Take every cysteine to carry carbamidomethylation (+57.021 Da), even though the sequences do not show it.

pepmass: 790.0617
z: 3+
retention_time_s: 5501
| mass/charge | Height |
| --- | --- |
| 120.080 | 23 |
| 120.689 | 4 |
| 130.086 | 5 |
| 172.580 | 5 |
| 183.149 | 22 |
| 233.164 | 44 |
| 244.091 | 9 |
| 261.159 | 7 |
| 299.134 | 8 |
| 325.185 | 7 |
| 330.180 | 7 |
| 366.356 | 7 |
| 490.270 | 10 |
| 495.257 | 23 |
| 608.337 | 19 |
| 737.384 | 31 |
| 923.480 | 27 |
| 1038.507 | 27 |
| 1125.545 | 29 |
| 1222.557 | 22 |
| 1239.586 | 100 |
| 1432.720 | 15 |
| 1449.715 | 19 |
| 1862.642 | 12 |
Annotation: imm. F (120.080), y1-NH3 (130.086), a2 (233.164), DQ internal (244.091), b2 (261.159), PIN internal (325.185), b3-H2O (330.180), b5 (490.270), y5 (495.257), y6 (608.337), y7 (737.384), y9 (923.480), y10 (1038.507), y11 (1125.545), y12-NH3 (1222.557), y12 (1239.586), y14-NH3 (1432.720), y14 (1449.715)
Suggested sequence: FISAASVDQPINSDSVEISGGFK (90%)
Mods: none | Precursor error: +1.6 ppm | Matched intensity: 88% | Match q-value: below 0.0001

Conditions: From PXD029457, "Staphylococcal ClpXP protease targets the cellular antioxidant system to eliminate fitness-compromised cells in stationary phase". The sample is from Staphylococcus aureus. 100 µg protein reduced (DTT), alkylated (iodoacetamide), trypsin digested, C18 cleaned; 500 ng on 50 cm PepMap C18 nanoLC, 155 min gradient; Orbitrap Fusion Lumos DDA, HCD, MS1 120k, MS2 30k. The peptides come from proteins digested with trypsin. Run on Orbitrap Fusion Lumos.